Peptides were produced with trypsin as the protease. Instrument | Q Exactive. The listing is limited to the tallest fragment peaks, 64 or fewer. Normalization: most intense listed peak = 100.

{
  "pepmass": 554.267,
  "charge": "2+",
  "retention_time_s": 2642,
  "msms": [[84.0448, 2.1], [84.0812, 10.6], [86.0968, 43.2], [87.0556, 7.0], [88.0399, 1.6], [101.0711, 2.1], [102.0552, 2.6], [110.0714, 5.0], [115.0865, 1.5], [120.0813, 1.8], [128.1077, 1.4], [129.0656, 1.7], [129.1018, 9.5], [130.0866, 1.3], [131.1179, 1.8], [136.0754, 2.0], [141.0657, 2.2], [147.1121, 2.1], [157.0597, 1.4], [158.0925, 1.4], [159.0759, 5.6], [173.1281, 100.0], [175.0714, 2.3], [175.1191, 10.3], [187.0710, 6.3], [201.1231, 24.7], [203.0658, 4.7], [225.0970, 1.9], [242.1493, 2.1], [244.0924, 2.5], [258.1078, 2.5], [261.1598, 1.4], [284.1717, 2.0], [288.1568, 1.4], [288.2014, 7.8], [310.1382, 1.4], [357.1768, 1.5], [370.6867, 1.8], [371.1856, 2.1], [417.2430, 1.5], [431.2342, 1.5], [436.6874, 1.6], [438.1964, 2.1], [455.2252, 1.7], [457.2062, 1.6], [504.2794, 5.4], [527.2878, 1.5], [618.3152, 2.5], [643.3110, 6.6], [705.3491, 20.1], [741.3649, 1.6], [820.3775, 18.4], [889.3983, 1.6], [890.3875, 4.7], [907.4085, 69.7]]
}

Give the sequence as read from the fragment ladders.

Precursor at m/z 554.267 and 2+, hence neutral mass 1106.519 Da.

y series, C-terminal residue first, counted from water plus a proton (19.018):
y1 175.1191: +156.1013 = R
y2 288.2014: +113.0823 = L/I
y3 417.2430: +129.0416 = E
y4 504.2794: +87.0364 = S
y5 618.3152: +114.0358 = N
y6 705.3491: +87.0339 = S
y7 820.3775: +115.0284 = D
y8 907.4085: +87.0310 = S
Last y ion to whole peptide (MH+): 200.12 = a gap that fits L/I + S, or T + V (order open)

From a start of one proton (1.007), the b ions read from the N-terminal end:
b2 201.1231: +200.1158 = a gap that fits L/I + S, or T + V (order open)
b3 288.1568: +87.0337 = S

Partial sequence: [200.1158 Da]SDSNSELR. Mass does not tell L from I, so L stands for either.

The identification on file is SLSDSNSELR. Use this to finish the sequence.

200.1158 = SL (calculated 200.116)
Its calculated mass is 1106.520 Da, and the precursor gives 1106.519.

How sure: 0.99
Fragment matches: 84.0448 [immonium E-H2O], 86.0968 [immonium L/I], 87.0556 [immonium N], 88.0399 [immonium D], 102.0552 [immonium E], 158.0925 [y1-NH3], 173.1281 [a2], 175.0714 [int(SD-CO)], 175.1191 [y1], 201.1231 [b2], 203.0658 [int(SD)], 288.1568 [b3], 288.2014 [y2], 417.2430 [y3], 504.2794 [y4], 618.3152 [y5], 705.3491 [y6], 820.3775 [y7], 889.3983 [y8-H2O], 890.3875 [y8-NH3], 907.4085 [y8]